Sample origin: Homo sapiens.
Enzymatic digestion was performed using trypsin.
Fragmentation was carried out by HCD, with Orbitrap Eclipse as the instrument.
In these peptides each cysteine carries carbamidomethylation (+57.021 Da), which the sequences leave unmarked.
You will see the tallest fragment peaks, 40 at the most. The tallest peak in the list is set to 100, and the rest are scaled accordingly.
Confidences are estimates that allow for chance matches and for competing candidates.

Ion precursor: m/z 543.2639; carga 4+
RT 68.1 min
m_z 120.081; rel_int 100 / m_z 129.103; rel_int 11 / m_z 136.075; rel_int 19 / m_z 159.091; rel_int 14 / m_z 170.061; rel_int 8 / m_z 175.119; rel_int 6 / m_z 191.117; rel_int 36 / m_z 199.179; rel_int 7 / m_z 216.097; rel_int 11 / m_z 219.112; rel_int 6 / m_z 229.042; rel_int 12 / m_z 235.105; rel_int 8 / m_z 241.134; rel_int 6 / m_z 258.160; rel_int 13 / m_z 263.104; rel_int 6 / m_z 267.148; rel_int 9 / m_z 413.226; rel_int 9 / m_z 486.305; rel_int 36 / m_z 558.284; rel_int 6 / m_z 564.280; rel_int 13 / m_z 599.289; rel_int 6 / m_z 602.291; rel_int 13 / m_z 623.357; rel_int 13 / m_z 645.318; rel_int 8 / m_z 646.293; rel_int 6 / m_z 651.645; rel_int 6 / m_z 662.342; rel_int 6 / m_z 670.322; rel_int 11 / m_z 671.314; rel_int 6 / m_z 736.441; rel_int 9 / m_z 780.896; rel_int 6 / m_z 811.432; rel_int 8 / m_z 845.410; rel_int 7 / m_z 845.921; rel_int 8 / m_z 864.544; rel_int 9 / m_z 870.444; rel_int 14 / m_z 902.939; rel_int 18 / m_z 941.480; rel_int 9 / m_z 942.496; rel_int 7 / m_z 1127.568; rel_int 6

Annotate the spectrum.
y1 +R (175.119); y4 +PIT (486.305); y5 +H (623.357); y6 +L (736.441); y7 +K (864.544); y12^2+ (780.896); y13^2+ +E (845.410); y14^2+ +D (902.939); y14^3+ (602.291); b2 +AF (219.112); y2-18 (258.160); a2 (191.117); internal-FD-28 (235.105); internal-FD (263.104); Imm-F (120.081); Imm-W (159.091)

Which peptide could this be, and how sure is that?
AFFDEEEDHWKLHPITR, 0.99